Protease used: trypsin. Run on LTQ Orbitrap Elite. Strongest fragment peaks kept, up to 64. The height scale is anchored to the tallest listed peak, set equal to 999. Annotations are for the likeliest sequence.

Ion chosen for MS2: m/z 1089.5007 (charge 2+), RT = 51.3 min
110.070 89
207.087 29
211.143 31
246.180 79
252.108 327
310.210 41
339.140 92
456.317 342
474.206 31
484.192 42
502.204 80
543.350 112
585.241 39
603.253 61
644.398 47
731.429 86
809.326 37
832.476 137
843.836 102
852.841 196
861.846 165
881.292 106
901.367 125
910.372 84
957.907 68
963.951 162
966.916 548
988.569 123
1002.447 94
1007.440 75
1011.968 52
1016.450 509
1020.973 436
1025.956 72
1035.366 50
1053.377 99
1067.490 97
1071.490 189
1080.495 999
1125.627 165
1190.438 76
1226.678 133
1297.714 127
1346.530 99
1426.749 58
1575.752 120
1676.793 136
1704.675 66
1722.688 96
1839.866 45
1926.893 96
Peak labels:
| m/z | ion |
|---|---|
| 246.180 | y2 +VK |
| 456.317 | y4 +PI |
| 543.350 | y5 +S |
| 644.398 | y6 +T |
| 731.429 | y7 +S |
| 832.476 | y8 +T |
| 988.569 | y9 +K[+27.9949] |
| 1125.627 | y10 +H |
| 1226.678 | y11 +T |
| 1297.714 | y12 +A |
| 1426.749 | y13 +E |
| 1575.752 | y14 +C[+45.9877] |
| 1676.793 | y15 +T |
| 1839.866 | y16 +Y |
| 1926.893 | y17 +S |
| 963.951 | y17^2+ |
| 1020.973 | y18^2+ +N |
| 252.108 | b2 +HN |
| 339.140 | b3 +S |
| 502.204 | b4 +Y |
| 603.253 | b5 +T |
| 881.292 | b7 +C[+45.9877]E |
| 1053.377 | b9 +AT |
| 1190.438 | b10 +H |
| 1346.530 | b11 +K[+27.9949] |
| 1722.688 | b15 |
| 861.846 | b15^2+ |
| 910.372 | b16^2+ +P |
| 966.916 | b17^2+ +I |
| 1016.450 | b18^2+ +V |
| 1011.968 | y18-H2O^2+ |
| 484.192 | b4-H2O |
| 585.241 | b5-H2O |
| 1035.366 | b9-H2O |
| 809.326 | b14-H2O^2+ |
| 1704.675 | b15-H2O |
| 852.841 | b15-H2O^2+ |
| 901.367 | b16-H2O^2+ |
| 957.907 | b17-H2O^2+ |
| 1007.440 | b18-H2O^2+ |
| 1080.495 | precursor-H2O^2+ |
| 211.143 | int PI |
| 310.210 | int PIV |
| 110.070 | immonium H |
Peptide matches:
- HNSYTC[+45.9877]EATHK[+27.9949]TSTSPIVK: 90%
Mods: methylthio (MMTS) blocking on C6 and formylation on K11
Precursor mass error: -0.6 ppm
Explained intensity: 92%
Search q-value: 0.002